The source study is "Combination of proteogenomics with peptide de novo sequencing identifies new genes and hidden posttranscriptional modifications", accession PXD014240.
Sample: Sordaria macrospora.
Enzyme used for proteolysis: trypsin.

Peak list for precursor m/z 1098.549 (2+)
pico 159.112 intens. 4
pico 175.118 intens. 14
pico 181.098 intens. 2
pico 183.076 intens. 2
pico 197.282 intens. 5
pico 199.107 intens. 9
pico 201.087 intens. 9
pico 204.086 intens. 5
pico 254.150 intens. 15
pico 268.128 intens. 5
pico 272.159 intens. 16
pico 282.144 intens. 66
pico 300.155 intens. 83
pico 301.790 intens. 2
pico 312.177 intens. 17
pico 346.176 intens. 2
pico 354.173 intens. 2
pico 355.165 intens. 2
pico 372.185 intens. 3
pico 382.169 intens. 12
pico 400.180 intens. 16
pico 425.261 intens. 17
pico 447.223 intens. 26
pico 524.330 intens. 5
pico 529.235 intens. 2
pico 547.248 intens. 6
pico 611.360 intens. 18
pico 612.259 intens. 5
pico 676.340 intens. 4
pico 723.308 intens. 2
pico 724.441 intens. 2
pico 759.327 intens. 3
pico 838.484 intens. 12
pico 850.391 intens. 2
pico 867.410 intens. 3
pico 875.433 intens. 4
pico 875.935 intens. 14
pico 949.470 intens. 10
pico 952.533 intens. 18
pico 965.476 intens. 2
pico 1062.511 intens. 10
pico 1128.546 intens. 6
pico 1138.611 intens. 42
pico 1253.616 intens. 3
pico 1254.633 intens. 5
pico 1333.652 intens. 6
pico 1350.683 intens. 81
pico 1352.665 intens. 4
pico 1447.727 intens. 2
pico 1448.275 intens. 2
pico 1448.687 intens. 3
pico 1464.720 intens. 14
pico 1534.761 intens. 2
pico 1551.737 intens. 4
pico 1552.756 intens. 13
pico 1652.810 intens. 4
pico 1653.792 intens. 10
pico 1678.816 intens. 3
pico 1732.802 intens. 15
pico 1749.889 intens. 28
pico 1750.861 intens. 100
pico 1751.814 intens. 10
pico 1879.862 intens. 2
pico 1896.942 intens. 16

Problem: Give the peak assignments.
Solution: 175.118 = y1, 312.177 = y2, 425.261 = y3, 524.330 = y4, 611.360 = y5, 724.441 = y6, 838.484 = y7, 952.533 = y8, 1138.611 = y9, 1253.616 = y10, 1350.683 = y11, 1464.720 = y12, 1652.810 = y14, 875.433 = y15++, 1896.942 = y16, 201.087 = b2, 300.155 = b3, 447.223 = b4, 1333.652 = y11-NH3, 183.076 = b2-H2O, 282.144 = b3-H2O, 272.159 = a3, 181.098 = PT-H2O internal, 199.107 = PT internal, 346.176 = FPT internal, 400.180 = PTSN internal, 612.259 = PTSNPD internal

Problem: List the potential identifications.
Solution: (ac)-ASVFPTSNPDWNNLSVIHR
Assignment confidence: 99%

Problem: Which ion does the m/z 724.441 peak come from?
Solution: The signal at m/z 724.441 corresponds to y6, namely the last 6 residues (LSVIHR), charge 1+.

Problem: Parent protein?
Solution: beta-galactosidase (SMACR_06980, A0A8S8ZLJ7), residues 2 to 20.

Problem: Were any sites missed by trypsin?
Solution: No, none.

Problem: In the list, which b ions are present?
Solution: b2, b3 and b4.